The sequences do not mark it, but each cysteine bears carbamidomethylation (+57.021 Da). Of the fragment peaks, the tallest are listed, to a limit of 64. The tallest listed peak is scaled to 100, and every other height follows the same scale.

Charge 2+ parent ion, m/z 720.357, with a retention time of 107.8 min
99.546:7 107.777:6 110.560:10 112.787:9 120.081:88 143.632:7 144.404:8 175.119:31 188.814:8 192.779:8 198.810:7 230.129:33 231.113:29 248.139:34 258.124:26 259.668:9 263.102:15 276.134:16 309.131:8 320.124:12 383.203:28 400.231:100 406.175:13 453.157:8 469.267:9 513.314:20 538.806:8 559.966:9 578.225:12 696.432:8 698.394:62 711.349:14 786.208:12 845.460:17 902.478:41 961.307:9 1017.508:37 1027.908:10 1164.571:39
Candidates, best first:
  QFFDGFGQIPQR	secure, 99%
Chemical formula: C67H94N18O18
Calculated monoisotopic mass: 1438.6993 Da
Cleavages seen: 8 of 11
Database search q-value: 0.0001
Species: Sparus aurata
Measured neutral mass: 1438.699 Da
Labelled peaks:
175.119 y1
400.231 y3
513.314 y4
698.394 y6
845.460 y7
902.478 y8
1017.508 y9
1164.571 y10
276.134 b2
383.203 y3-NH3
258.124 b2-H2O
406.175 b3-NH3
578.225 b5-NH3
248.139 a2
711.349 p-H2O++
263.102 internal-FD
320.124 internal-FDG
120.081 imm(F)

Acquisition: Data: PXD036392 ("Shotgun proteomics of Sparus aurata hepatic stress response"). The biological material was derived from Sparus aurata. Recorded for this sample: material: liver; trial: hypoxia; time: 48 h. The peptides result from digestion with trypsin. The measurements were made on Q Exactive.